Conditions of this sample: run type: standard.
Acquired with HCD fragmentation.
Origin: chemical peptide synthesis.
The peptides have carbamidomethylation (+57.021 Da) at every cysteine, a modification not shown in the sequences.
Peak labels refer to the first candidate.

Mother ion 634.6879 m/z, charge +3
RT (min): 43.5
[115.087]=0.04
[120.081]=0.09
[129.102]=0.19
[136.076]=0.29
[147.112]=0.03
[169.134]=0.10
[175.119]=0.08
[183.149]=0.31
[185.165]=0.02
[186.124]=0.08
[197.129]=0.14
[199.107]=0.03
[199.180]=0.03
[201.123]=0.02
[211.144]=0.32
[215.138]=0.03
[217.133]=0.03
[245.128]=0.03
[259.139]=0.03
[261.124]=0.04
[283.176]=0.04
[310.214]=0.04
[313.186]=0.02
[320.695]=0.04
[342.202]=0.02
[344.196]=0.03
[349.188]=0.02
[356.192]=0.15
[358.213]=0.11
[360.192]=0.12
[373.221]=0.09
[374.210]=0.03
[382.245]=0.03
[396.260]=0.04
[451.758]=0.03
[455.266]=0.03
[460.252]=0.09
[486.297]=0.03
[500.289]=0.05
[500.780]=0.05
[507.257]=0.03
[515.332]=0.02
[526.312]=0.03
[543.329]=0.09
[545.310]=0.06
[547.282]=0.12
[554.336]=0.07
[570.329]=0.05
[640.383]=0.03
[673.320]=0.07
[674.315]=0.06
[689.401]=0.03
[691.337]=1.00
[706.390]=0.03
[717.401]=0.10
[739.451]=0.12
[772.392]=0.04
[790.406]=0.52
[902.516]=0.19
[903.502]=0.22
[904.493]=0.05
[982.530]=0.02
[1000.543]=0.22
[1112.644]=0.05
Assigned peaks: 175.119 [y1], 373.221 [y3], 460.252 [y4], 547.282 [y5], 691.337 [y7], 790.406 [y8], 1000.543 [y10], 500.780 [y10^2], 186.124 [b2], 283.176 [b3], 396.260 [b4], 543.329 [b5], 640.383 [b6], 320.695 [b6^2], 739.451 [b7], 902.516 [b8], 451.758 [b8^2], 500.289 [b9^2], 1112.644 [b10], 259.139 [y2-17], 356.192 [y3-17], 674.315 [y7-17], 772.392 [y8-18], 515.332 [a5], 169.134 [int. PV-28], 183.149 [int. PI-28], 197.129 [int. PV], 199.107 [int. PT], 211.144 [int. PI], 217.133 [int. FP-28], 245.128 [int. FP], 261.124 [int. YP], 310.214 [int. PLV], 344.196 [int. FPV], 358.213 [int. PIF], 360.192 [int. PVY], 374.210 [int. YPL], 455.266 [int. PIFP], 507.257 [int. FPVY], 554.336 [int. PIFPV], 570.329 [int. PVYPL], 717.401 [int. PIFPVY], 120.081 [imm F], 136.076 [imm Y]
Ranking:
* GKPIFPVYPLVGSSSPTR (prob. 0.99)
Mods: none; Monoisotopic mass: 1901.0411 Da; Precursor error: +0.4 ppm; Matched intensity: 84%; Cleavages seen: 14 of 17; Residues the ladder does not order: G1-K2, G12-S13, P16-T17